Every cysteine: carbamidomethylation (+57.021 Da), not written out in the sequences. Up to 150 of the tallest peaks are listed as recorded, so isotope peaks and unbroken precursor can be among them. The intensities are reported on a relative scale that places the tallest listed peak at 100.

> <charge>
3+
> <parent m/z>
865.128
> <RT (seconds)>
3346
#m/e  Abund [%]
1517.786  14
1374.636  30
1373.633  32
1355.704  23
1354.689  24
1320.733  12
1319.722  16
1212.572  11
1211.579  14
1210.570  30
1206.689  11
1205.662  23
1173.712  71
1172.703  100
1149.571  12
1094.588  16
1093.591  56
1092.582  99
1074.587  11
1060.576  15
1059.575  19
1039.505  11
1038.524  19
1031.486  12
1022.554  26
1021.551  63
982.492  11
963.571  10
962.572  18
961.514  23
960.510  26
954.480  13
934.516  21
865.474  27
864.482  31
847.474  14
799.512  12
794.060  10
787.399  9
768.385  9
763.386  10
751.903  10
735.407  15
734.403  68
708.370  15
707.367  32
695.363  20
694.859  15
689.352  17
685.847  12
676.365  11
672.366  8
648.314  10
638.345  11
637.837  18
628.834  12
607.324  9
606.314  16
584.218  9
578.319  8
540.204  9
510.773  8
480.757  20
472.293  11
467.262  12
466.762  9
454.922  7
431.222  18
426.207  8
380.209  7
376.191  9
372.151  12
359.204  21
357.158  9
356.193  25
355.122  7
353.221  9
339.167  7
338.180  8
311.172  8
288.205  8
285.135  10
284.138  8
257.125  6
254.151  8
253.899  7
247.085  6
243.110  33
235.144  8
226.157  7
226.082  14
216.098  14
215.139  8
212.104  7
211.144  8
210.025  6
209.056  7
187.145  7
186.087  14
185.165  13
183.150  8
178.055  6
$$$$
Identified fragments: y2 at 288.205; y5 at 734.403; y6 at 847.474; y7 at 934.516; y8 at 1021.551; y9 at 1092.582; y10 at 1205.662; y11 at 1319.722; b2 at 285.135; b5 at 606.314; b6 at 707.367; b8^2+ at 431.222; b9 at 960.510; b9^2+ at 480.757; b10 at 1059.575; b12^2+ at 637.837; b13^2+ at 694.859; y9-H2O at 1074.587; y13-NH3 at 1517.786; b3-H2O at 380.209; b6-H2O at 689.352; b11-H2O^2+ at 578.319; b12-H2O^2+ at 628.834; b13-H2O^2+ at 685.847; int. LP-CO at 183.150; int. LP at 211.144; int. NT at 216.098; int. PGV at 254.151; int. PW at 284.138; int. PGVV at 353.221; int. PGVVN at 467.262; b12^2+ M+1 at 638.345; b13^2+ M+1 at 695.363; b6 M+1 at 708.370; y5 M+1 at 735.407; b9 M+1 at 961.514; y8 M+1 at 1022.554; b10 M+1 at 1060.576; y9 M+1 at 1093.591; y9 M+2 at 1094.588; y11 M+1 at 1320.733
Shortlist:
- HFIHATPGVVNTNIASSLPWYLR (prob. 0.99)
Intensity explained: 48%
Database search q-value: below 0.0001
Precursor neutral mass: 2592.362 Da
Order not fixed by the main ion series: H1-F2, I3-A5, P7-G8, N11-T12, P19-Y21, L22-R23

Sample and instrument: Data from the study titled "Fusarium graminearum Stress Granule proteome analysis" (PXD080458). This sample is of Fusarium graminearum origin. Conditions of this sample: extract: stress granule-enriched fraction. Protease used: trypsin. Mass spectrometer used: Q Exactive.